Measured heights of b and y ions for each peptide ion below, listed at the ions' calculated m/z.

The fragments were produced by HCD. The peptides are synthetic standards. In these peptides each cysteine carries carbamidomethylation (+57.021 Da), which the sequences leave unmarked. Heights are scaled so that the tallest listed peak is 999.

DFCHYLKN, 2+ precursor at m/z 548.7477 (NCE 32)
133.061	503	y1
261.156	624	y2
263.103	453	b2
337.685	65	y5++
374.240	162	y3
417.700	267	y6++
423.133	141	b3
482.721	156	b7++
491.234	164	y7++
537.303	202	y4
560.192	567	b4
674.362	301	y5
723.255	999	b5
834.393	273	y6
836.340	677	b6

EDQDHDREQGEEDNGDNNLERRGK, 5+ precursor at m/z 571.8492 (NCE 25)
245.077	47	b2
258.672	29	y4++
313.114	6	b5++
323.193	11	y5++
329.521	47	y8+++
367.863	39	y9+++
373.135	5	b3
379.735	33	y6++
386.871	154	y10+++
404.162	3	b10+++
424.885	131	y11+++
436.757	85	y7++
447.176	44	b11+++
448.678	3	b7++
463.227	52	y12+++
488.162	4	b4
490.191	46	b12+++
493.778	494	y8++
506.241	15	y13+++
513.200	11	b8++
516.336	12	y4
528.533	72	b13+++
551.292	370	y9++
566.547	32	b14+++
577.229	25	b9++
579.802	999	y10++
585.554	36	b15+++
605.740	32	b10++
636.824	334	y11++
670.261	152	b11++
694.337	142	y12++
734.782	98	b12++
758.859	42	y13++
792.296	230	b13++
849.317	18	b14++
877.828	5	b15++

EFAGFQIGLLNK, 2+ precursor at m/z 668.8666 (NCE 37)
147.113	224	y1
261.156	999	y2
277.118	443	b2
329.218	5	y6++
348.155	54	b3
374.240	602	y3
393.248	4	y7++
405.177	66	b4
466.782	4	y8++
487.324	188	y4
495.293	7	y9++
544.345	834	y5
552.245	26	b5
657.429	412	y6
680.304	5	b6
785.488	134	y7
850.409	3	b8
932.556	60	y8
989.578	159	y9
1060.615	126	y10
1190.620	7	b11

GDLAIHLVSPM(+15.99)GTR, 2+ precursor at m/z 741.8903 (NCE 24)
175.119	48	y1
286.140	190	b3
357.177	608	b4
470.261	251	b5
507.263	965	y9++
563.805	386	y10++
577.276	243	y5
599.324	165	y11++
607.320	527	b6
655.866	916	y12++
664.308	658	y6
720.404	685	b7
763.377	889	y7
819.472	476	b8
876.461	686	y8
906.504	142	b9
1013.520	999	y9
1126.604	152	y10
1197.641	23	y11
1308.662	24	b13

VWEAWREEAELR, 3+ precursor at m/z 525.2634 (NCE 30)
175.119	24	y1
286.155	90	b2
288.203	106	y2
415.198	12	b3
417.246	3	y3
451.738	14	y7++
486.235	1	b4
488.283	21	y4
543.754	1	b8++
544.778	57	y8++
580.296	231	y9++
617.325	9	y5
644.818	999	y10++
672.314	14	b5
737.857	505	y11++
746.368	14	y6
957.458	1	b7

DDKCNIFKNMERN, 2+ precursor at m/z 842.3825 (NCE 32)
133.061	192	y1
289.162	198	y2
359.156	87	b3
418.204	103	y3
519.187	333	b4
549.245	233	y4
633.230	196	b5
663.288	633	y5
727.356	727	y11++
746.314	156	b6
776.356	253	b12++
784.869	277	y12++
791.383	419	y6
938.451	999	y7
1051.535	328	y8
1165.578	331	y9
1325.609	208	y10

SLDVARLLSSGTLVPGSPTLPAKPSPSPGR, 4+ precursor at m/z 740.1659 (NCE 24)
175.119	2	y1
201.123	14	b2
316.150	10	b3
329.193	1	y3
349.185	3	y7++
415.219	5	b4
434.766	3	b8++
435.582	2	y13+++
478.282	3	b9++
486.256	3	b5
497.277	5	y10++
513.278	5	y5
515.951	293	y16+++
521.798	2	b10++
548.974	42	y17+++
550.309	6	b11++
600.833	59	b12++
604.343	3	y12++
620.351	2	y19+++
639.358	17	y20+++
642.357	7	b6
652.870	33	y13++
657.375	83	b13++
696.386	10	y14++
697.363	19	y7
697.380	19	y22+++
706.909	105	b14++
724.896	35	y15++
755.435	14	b15++
755.441	14	b7
773.423	999	y16++
822.957	83	y17++
848.482	5	y26+++
868.525	25	b8
879.499	23	y18++
881.504	5	y27+++
919.847	11	y28+++
930.023	3	y19++
955.557	12	b9
958.534	6	y20++
993.548	12	y10
1042.589	5	b10
1045.566	6	y22++
1099.611	6	b11
1200.658	25	b12
1313.742	30	b13
1412.811	44	b14

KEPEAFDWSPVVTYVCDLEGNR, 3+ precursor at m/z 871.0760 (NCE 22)
175.119	58	y1
346.183	281	y3
475.226	111	y4
481.722	57	y8++
563.253	181	y9++
594.272	71	b10++
613.777	195	y10++
643.806	87	b11++
693.340	304	b12++
703.337	305	y6
743.864	442	b13++
761.372	202	y13++
825.396	383	b14++
863.368	999	y7
874.930	510	b15++
962.436	779	y8
1069.001	87	b18++
1090.484	244	b9
1125.499	335	y9
1133.522	226	b19++
1226.547	457	y10
1385.674	113	b12

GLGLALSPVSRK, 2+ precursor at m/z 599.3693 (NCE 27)
147.113	76	y1
171.113	102	b2
228.134	357	b3
303.214	13	y2
337.203	10	y6++
341.218	159	b4
390.246	73	y3
393.745	42	y7++
412.255	332	b5
429.264	219	y8++
485.806	113	y9++
489.314	9	y4
514.317	493	y10++
525.340	119	b6
570.859	41	y11++
586.367	742	y5
612.372	92	b7
673.399	999	y6
786.483	737	y7
808.493	10	b9
857.520	815	y8
1027.626	174	y10
1051.626	33	b11